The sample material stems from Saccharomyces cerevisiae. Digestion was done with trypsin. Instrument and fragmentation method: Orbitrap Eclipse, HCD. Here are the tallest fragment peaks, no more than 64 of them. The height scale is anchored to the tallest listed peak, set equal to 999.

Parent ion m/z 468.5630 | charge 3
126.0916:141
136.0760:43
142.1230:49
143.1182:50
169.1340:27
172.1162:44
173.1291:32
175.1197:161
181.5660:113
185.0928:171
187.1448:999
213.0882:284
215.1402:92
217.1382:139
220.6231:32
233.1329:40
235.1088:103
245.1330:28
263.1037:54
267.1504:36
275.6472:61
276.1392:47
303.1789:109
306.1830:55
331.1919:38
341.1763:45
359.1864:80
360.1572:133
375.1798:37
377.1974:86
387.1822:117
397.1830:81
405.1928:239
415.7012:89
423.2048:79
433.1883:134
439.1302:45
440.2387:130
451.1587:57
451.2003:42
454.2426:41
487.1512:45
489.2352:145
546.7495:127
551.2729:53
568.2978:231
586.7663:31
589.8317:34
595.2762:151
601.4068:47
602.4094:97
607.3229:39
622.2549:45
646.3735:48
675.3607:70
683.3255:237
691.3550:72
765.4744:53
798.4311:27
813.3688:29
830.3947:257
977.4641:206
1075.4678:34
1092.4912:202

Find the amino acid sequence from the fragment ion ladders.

The precursor is at m/z 468.5630, its charge is 3+, and its neutral mass is 1402.667 Da.

The y-ion series, read from the C-terminus, with a start of 19.018 (water plus a proton):
y1 175.1197: +156.1019 = R
y2 303.1789: +128.0592 = Q
y3 440.2387: +137.0598 = H
y4 568.2978: +128.0591 = Q
y5 683.3255: +115.0277 = D
y6 830.3947: +147.0692 = F
y7 977.4641: +147.0694 = F
y8 1092.4912: +115.0271 = D
Taking the last y ion from MH+ leaves 311.18 = a gap that this step does not resolve

So far the sequence reads [gap 311.18]DFFDQHQR, with masses in place of the unread parts.

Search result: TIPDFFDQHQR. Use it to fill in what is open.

Gap 311.18 -> TIP (311.185)
Its calculated mass is 1402.663 Da, and the precursor gives 1402.667.

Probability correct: 0.99
Annotation: a2 = 187.1448, internal PD = 213.0882, y6 = 830.3947, y5 = 683.3255, y4 = 568.2978, y7 = 977.4641, y8 = 1092.4912, internal PD-CO = 185.0928, y1 = 175.1197, y9^2 = 595.2762, y7^2 = 489.2352, internal PDF = 360.1572, y3 = 440.2387, y8^2 = 546.7495, y2 = 303.1789, internal DF-CO = 235.1088, b2 = 215.1402, y6^2 = 415.7012, internal DF = 263.1037, y4-NH3 = 551.2729, y4-NH3^2 = 276.1392, internal PDFFD = 622.2549, y8-NH3 = 1075.4678, y3^2 = 220.6231, y9-NH3^2 = 586.7663, y6-NH3 = 813.3688